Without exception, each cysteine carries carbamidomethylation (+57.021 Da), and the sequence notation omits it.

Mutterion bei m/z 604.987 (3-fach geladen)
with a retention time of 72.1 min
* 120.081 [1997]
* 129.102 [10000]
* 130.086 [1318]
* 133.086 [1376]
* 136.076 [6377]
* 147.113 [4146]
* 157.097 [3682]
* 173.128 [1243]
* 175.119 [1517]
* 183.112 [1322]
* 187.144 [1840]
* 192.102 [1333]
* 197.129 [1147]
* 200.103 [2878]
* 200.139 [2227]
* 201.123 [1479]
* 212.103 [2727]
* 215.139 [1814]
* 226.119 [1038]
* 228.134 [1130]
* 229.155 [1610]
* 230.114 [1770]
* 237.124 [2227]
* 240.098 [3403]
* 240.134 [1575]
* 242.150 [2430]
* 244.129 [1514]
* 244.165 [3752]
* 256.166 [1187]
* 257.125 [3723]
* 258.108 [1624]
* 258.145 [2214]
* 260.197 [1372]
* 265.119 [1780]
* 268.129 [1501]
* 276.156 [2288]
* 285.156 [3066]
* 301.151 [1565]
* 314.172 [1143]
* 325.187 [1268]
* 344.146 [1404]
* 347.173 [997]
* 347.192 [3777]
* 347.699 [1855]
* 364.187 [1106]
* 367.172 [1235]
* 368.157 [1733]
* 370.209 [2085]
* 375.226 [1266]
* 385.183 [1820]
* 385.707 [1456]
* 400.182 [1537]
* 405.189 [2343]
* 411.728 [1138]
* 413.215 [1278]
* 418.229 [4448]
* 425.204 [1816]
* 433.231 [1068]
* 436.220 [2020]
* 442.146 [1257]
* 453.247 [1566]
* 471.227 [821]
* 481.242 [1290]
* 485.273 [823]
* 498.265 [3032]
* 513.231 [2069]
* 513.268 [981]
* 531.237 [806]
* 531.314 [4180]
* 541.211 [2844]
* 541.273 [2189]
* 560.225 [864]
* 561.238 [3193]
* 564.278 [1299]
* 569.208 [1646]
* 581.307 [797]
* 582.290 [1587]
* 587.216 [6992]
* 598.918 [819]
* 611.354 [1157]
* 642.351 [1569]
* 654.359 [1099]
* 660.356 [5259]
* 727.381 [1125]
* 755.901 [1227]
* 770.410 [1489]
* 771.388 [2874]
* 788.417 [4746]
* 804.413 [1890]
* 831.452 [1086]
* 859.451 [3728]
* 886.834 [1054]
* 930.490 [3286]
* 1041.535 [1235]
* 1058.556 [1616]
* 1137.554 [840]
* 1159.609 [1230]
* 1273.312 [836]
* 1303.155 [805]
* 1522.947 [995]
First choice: [+43.0058]-LQQQLTQAAQELAAEK
P(correct): 99%
PTMs: carbamylation on the N-terminus; Monoisotopic mass: 1811.9377 Da; Source protein: Early endosome antigen 1 (EEA1, Q15075); Organism: Homo sapiens
Annotated peaks:
y1 147.11
y2 276.16
y3 347.19
y4 418.23
y5 531.31
y6 660.36
y7 788.42
y8 859.45
y9 930.49
y10 1058.56
b1 157.10
b2 285.16
b3 413.22
b4 541.27
b5 654.36
y1-NH3 130.09
y2-H2O 258.15
y6-H2O 642.35
y7-H2O 770.41
y7-NH3 771.39
y7-H2O²⁺ 385.71
y14-H2O²⁺ 755.90
b2-NH3 268.13
a1 129.10
internal LAA 256.17
internal TQA 301.15
internal ELA 314.17
internal QQL 370.21
internal QQQ 385.18
internal AAQE 400.18
internal QQQL 498.27

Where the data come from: Sample origin: Homo sapiens. Conditions of this sample: clinical group: histologically normal; time: adult; material: monocytes; extract: basic reversed-phase peptide fractionation; method: basic reversed-phase fractionation, LTQ Orbitrap Elite; fraction: 14. The digesting enzyme was trypsin. Precursor fragmentation: HCD.